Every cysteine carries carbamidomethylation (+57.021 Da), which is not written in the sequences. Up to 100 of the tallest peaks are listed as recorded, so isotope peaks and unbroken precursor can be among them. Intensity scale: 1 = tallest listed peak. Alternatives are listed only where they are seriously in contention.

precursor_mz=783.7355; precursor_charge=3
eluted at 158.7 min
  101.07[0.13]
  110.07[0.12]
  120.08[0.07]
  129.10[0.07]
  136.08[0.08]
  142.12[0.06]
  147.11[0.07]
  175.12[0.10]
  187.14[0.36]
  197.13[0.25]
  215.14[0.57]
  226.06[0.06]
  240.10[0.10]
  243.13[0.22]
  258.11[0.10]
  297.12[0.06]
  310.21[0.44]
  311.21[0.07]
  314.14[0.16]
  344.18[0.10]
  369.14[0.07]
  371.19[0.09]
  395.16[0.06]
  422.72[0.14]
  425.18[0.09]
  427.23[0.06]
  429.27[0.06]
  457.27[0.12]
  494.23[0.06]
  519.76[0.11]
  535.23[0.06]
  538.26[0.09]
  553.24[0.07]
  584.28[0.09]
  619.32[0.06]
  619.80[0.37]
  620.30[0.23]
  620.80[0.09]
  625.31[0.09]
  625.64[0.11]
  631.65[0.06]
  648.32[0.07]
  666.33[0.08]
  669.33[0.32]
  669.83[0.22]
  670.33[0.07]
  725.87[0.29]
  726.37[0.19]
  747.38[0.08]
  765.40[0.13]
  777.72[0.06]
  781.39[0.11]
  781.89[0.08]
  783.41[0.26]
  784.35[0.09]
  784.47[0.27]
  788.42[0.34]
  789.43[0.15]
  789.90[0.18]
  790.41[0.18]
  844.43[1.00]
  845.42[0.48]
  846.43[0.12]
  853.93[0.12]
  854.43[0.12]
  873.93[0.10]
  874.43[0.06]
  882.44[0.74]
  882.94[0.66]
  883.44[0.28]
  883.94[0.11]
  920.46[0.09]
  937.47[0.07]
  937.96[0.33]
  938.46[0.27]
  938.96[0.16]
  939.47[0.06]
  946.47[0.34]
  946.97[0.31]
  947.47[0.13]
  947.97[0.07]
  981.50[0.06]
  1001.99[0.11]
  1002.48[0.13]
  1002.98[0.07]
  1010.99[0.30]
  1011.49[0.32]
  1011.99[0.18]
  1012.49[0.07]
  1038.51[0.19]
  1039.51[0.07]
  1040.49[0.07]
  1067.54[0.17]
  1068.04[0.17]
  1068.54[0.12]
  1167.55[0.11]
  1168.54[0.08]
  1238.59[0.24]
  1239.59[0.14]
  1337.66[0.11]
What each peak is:
175.12  y1
619.32  y6
747.38  y8
844.43  y9
422.72  y9++
1038.51  y11
519.76  y11++
1167.55  y12
584.28  y12++
1238.59  y13
619.80  y13++
1337.66  y14
669.33  y14++
725.87  y15++
789.90  y16++
853.93  y17++
882.44  y18++
946.47  y19++
1010.99  y20++
1067.54  y21++
215.14  b2
457.27  b4
781.39  y16-NH3++
873.93  y18-NH3++
937.47  y19-H2O++
937.96  y19-NH3++
1001.99  y20-H2O++
197.13  b2-H2O
310.21  b3-H2O
625.31  b6-NH3
187.14  a2
429.27  a4
777.72  precursor-NH3+++
783.41  precursor+++
240.10  internal-EQ-H2O
243.13  internal-LE
258.11  internal-EQ
314.14  internal-QGQ
344.18  internal-TLE
371.19  internal-LEQ
395.16  internal-AEGH
427.23  internal-GQQL
101.07  Q immonium
110.07  H immonium
311.21  b3-H2O 13C
620.30  y13++ 13C
620.80  y13++ 13C2
669.83  y14++ 13C
670.33  y14++ 13C2
726.37  y15++ 13C
781.89  y16-NH3++ 13C
790.41  y16++ 13C
845.42  y9 13C
846.43  y9 13C2
854.43  y17++ 13C
874.43  y18-NH3++ 13C
882.94  y18++ 13C
883.44  y18++ 13C2
883.94  y18++ 13C3
938.46  y19-NH3++ 13C
938.96  y19-NH3++ 13C2
939.47  y19-NH3++ 13C3
946.97  y19++ 13C
947.47  y19++ 13C2
947.97  y19++ 13C3
1011.49  y20++ 13C
1011.99  y20++ 13C2
1012.49  y20++ 13C3
1039.51  y11 13C
1068.04  y21++ 13C
1068.54  y21++ 13C2
1168.54  y12 13C
1239.59  y13 13C
Leading candidate: LTLEQGQQLVAEGHPGASQASAR selected as M+1 - probable
Modifications: none
Explained intensity: 84%
Bond coverage: 15 of 22
Protein's organism: Homo sapiens
Measured neutral mass: 2348.185 Da (M+1 peak)
Order taken from the database: L1-T2, G13-H14, G16-A17, S18-A22

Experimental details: The sample comes from Homo sapiens. Recorded for this sample: material: cell line; strain: TYKNUCP. The proteins underwent trypsin digestion. Fragment ions were generated by HCD.